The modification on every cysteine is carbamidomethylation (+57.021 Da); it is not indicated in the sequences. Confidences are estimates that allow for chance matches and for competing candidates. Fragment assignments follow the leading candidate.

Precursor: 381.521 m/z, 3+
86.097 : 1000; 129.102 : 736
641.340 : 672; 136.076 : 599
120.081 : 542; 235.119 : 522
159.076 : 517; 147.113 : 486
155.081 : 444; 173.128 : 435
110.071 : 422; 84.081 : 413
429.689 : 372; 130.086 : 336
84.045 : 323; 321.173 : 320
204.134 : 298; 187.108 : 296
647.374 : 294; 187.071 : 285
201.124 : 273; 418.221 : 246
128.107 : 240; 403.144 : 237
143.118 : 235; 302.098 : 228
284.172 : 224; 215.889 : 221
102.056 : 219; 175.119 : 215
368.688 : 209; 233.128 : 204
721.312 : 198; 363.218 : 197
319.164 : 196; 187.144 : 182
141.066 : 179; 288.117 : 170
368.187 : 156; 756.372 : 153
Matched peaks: [(147.113, "y1 +K"), (284.172, "y2 +H"), (641.340, "y5 +PYP"), (321.173, "y5^2+"), (756.372, "y6 +D"), (201.124, "b2 +VT"), (129.102, "y1-H2O"), (130.086, "y1-NH3"), (173.128, "a2"), (288.117, "int(TGE)"), (302.098, "int(GED)"), (403.144, "int(TGED)"), (84.045, "imm E-H2O"), (84.081, "imm K-NH3"), (102.056, "imm E"), (110.071, "imm H"), (136.076, "imm Y")]
Call: VTGEDPYPHK
Match confidence: almost certain
Molecular formula: C51H75N13O17
Backbone bonds with an ion: 5 of 9
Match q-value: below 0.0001
Protein's organism: Mus musculus
Order not shown by the fragments: V1-T2, G3-E4, P6-P8

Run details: The biological source of the sample is Mus musculus. Enzyme: trypsin. MS/MS fragmentation: HCD.